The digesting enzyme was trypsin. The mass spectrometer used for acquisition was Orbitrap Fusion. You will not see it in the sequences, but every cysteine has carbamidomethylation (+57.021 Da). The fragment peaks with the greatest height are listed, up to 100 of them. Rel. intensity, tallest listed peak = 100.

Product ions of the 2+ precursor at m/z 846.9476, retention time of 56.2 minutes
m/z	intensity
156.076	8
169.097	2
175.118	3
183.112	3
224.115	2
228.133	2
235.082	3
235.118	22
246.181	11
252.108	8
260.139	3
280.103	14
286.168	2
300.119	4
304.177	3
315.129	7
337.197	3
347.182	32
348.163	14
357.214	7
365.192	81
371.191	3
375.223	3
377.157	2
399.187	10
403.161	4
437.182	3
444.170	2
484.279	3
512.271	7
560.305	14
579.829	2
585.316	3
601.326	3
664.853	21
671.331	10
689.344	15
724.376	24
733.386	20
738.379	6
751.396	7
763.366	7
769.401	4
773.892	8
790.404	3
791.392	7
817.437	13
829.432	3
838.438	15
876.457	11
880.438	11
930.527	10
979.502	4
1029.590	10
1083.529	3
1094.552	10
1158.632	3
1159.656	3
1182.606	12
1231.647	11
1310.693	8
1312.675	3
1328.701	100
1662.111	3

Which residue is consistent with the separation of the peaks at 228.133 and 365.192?
The step is 137.059; histidine (H) has residue mass 137.059 and matches it.

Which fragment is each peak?
246.181 = y2 +VK | 375.223 = y3 +E | 560.305 = y5 +GQ | 689.344 = y6 +E | 817.437 = y7 +K | 930.527 = y8 +L | 1029.590 = y9 +V | 1231.647 = y11 +SD | 1328.701 = y12 +P | 664.853 = y12(2+) | 733.386 = y13(2+) +H | 790.404 = y14(2+) +N | 228.133 = b2 +LN | 365.192 = b3 +H | 763.366 = b7 | 876.457 = b8 +L | 773.892 = b14(2+) | 357.214 = y3-18 | 671.331 = y6-18 | 1310.693 = y12-18 | 347.182 = b3-18 | 348.163 = b3-17 | 337.197 = a3 | 838.438 = prec-17(2+) | 224.115 = NH-28 internal | 235.118 = HP internal | 252.108 = NH internal | 300.119 = PSD internal | 315.129 = EGQ internal | 399.187 = PSDV internal | 444.170 = EGQE internal | 512.271 = PSDVL internal

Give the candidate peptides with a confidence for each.
1. LNHPSDVLKEGQEVK (very high)

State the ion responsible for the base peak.
mz=1328.701; ion=y12; description=the last 12 residues (PSDVLKEGQEVK), charge 1+

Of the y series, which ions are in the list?
y2, y3, y5, y6, y7, y8, y9, y11, y12, y13 and y14.

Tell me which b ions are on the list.
b2, b3, b7, b8 and b14.

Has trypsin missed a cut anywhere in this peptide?
1, located after K9.